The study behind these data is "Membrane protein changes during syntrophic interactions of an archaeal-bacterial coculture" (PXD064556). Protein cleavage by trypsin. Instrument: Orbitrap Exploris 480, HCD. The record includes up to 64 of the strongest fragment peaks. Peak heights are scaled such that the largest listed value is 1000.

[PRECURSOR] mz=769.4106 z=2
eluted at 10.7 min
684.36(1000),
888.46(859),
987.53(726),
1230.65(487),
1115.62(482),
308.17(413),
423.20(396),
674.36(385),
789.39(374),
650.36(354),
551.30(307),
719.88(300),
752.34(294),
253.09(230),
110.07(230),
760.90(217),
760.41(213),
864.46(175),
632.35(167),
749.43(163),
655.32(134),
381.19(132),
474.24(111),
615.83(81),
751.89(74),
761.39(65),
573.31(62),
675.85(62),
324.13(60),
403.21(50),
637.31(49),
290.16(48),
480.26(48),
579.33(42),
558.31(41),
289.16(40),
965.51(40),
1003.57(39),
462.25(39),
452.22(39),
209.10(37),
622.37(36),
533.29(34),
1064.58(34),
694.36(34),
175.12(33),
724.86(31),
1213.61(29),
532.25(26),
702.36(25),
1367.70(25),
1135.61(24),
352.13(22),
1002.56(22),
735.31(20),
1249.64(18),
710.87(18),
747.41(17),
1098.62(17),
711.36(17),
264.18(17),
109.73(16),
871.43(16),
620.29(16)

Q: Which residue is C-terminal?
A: Arginine, written R.

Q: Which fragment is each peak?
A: 175.12 y1 +R | 289.16 y3 +GG | 403.21 y4 +N | 474.24 y5 +A | 573.31 y6 +V | 674.36 y7 +T | 789.39 y8 +D | 888.46 y9 +V | 987.53 y10 +V | 1115.62 y11 +K | 558.31 y11^2+ | 1230.65 y12 +D | 615.83 y12^2+ | 1367.70 y13 +H | 684.36 y13^2+ | 719.88 y14^2+ +A | 308.17 b3 +VAH | 423.20 b4 +D | 551.30 b5 +K | 650.36 b6 +V | 749.43 b7 +V | 864.46 b8 +D | 965.51 b9 +T | 1064.58 b10 +V | 1135.61 b11 +A | 871.43 y9-NH3 | 1213.61 y12-NH3 | 675.85 y13-NH3^2+ | 710.87 y14-H2O^2+ | 711.36 y14-NH3^2+ | 290.16 b3-H2O | 533.29 b5-H2O | 632.35 b6-H2O | 622.37 a6 | 760.41 p-H2O^2+ | 760.90 p-NH3^2+ | 209.10 AH internal | 253.09 HD internal | 324.13 AHD internal | 381.19 HDK internal | 480.26 HDKV internal | 110.07 Imm-H

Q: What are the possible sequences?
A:
  VAHDKVVDTVANGGR: 99%

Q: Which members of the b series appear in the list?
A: b3, b4, b5, b6, b7, b8, b9, b10 and b11.